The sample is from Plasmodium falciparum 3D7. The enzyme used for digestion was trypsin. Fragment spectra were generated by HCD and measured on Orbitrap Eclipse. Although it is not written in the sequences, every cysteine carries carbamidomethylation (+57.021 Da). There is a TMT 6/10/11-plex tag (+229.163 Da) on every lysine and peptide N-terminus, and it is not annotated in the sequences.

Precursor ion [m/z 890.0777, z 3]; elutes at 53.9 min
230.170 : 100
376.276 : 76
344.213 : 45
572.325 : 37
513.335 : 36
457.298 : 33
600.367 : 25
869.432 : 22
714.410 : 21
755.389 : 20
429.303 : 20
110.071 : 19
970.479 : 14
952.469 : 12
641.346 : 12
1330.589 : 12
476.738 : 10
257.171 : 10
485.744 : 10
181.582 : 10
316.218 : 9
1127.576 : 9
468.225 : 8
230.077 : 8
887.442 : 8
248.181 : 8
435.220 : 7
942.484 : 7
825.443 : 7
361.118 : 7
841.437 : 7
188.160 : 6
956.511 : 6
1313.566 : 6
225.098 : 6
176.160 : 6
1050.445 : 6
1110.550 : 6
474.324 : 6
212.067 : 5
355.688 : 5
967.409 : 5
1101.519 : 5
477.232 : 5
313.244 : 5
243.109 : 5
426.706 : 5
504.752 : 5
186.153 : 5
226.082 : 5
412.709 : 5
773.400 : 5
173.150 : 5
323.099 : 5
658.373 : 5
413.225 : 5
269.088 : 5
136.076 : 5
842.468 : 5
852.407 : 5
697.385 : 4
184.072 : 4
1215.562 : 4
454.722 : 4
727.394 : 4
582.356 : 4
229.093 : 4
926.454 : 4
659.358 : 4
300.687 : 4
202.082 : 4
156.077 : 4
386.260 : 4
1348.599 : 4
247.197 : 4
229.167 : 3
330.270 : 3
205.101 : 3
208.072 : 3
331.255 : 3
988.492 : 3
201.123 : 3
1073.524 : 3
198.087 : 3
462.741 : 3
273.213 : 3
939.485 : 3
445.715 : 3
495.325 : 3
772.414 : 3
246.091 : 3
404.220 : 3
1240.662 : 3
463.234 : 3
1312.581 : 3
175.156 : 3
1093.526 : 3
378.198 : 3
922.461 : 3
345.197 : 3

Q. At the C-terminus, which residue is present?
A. K (lysine).

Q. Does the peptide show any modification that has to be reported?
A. Reportable modification: yes; phosphorylation on S4.

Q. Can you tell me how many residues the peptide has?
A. Number of residues: 19.

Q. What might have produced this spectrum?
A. NIDS[Phospho]NNTMNDLGNNQNSHK
Confidence: good
Other contenders: NIDSNNT[Phospho]MNDLGNNQNSHK (speculative)

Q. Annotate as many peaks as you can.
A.
110.071 → Imm-H
184.072 → internal-NS-H2O
202.082 → internal-NS
225.098 → internal-SH
229.093 → internal-NN
230.077 → internal-ND
230.170 → intact tag
243.109 → internal-NQ
246.091 → internal-MN
257.171 → y2 2+
300.687 → y3 2+
316.218 → a1
344.213 → b1
361.118 → internal-MND
376.276 → y1
413.225 → y5-NH3 2+
429.303 → a2
457.298 → b2
495.325 → y2-H2O
513.335 → y2
572.325 → b3
582.356 → y3-H2O
600.367 → y3
641.346 → b4-H3PO4
697.385 → y4-NH3
714.410 → y4
755.389 → b5-H3PO4
825.443 → y5-NH3
842.468 → y5
869.432 → b6-H3PO4
939.485 → y6-NH3
956.511 → y6
967.409 → b6
970.479 → b7-H3PO4
1050.445 → b7-H2O
1101.519 → b8-H3PO4
1110.550 → y8-NH3
1127.576 → y8
1215.562 → b9-H3PO4
1240.662 → y9
1330.589 → b10-H3PO4

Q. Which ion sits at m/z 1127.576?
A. m/z: 1127.576 | Ion: y8 | Description: the last 8 residues (GNNQNSHK), charge 1+

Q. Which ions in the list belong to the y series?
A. y1, y2, y3, y4, y5, y6, y8 and y9.

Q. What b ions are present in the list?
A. b1, b2, b3 and b6.